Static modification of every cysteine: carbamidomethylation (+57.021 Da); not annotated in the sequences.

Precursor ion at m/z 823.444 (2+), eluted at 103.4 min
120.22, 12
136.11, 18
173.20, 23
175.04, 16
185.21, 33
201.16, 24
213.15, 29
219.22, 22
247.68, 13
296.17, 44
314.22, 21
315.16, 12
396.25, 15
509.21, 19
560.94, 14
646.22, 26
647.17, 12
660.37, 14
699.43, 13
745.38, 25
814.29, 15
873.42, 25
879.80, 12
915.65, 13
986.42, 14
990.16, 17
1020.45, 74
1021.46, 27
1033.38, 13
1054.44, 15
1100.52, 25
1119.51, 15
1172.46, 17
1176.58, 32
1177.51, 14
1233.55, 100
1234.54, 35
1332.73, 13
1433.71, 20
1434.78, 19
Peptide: LVTVGGVFQVGNWNR (near certain)
Modified residues: none; Chemical formula: C75H116N22O20; Calculated monoisotopic mass: 1644.8736 Da; Intensity explained: 70%; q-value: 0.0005
Interpreted peaks: 120.22 -> F immonium, 175.04 -> y1+, 185.21 -> a2+, 213.15 -> b2+, 296.17 -> b3-H2O+, 314.22 -> b3+, 396.25 -> b4-NH3+, 509.21 -> b6-H2O+, 646.22 -> y5+, 647.17 -> y5+ 13C, 745.38 -> y6+, 814.29 -> precursor-H2O++, 873.42 -> y7+, 1020.45 -> y8+, 1021.46 -> y8+ 13C, 1119.51 -> y9+, 1176.58 -> y10+, 1177.51 -> y10+ 13C, 1233.55 -> y11+, 1234.54 -> y11+ 13C, 1332.73 -> y12+, 1433.71 -> y13+, 1434.78 -> y13+ 13C

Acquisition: Sampled organism(s): Danio rerio. Enzyme used for proteolysis: trypsin. Instrument: LTQ Orbitrap (fragmentation by HCD). Fragment masses are of low resolution, good to about 0.5 m/z.